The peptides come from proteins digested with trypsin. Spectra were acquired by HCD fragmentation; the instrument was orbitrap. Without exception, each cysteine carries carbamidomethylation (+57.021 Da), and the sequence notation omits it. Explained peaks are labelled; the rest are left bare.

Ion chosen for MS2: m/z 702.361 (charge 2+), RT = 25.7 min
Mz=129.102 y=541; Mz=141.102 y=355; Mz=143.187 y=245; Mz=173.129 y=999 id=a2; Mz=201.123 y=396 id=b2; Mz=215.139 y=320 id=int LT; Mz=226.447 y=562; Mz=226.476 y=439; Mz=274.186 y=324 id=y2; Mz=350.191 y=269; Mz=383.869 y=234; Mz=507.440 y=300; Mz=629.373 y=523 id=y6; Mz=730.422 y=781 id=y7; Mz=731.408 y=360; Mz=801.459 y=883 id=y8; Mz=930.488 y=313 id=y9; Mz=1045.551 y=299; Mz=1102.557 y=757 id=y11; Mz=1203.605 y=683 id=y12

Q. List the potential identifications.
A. SLTGDEATGANIVR, near certain, 99%